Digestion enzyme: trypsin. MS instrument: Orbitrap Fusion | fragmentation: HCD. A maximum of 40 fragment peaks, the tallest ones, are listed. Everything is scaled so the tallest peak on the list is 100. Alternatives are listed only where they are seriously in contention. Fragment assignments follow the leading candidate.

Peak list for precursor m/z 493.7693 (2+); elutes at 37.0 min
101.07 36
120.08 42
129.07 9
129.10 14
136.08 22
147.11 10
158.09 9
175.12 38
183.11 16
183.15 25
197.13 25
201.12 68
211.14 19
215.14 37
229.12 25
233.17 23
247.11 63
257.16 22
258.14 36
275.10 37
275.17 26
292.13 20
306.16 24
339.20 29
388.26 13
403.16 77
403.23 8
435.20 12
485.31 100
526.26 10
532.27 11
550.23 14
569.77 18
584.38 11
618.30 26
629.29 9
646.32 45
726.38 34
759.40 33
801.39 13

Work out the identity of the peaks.
y1 +K	147.11
y2 +Q	275.17
y3 +L	388.26
y4 +P	485.31
y5 +V	584.38
b2 +(pyro)-QY	275.10
b3 +Q	403.16
y1-H2O	129.10
y2-H2O	257.16
y2-NH3	258.14
a2	247.11
int. PLQ	339.20
imm(Q)	101.07
imm(Y)	136.08

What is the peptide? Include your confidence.
(pyro)-QYQVPLQK, firm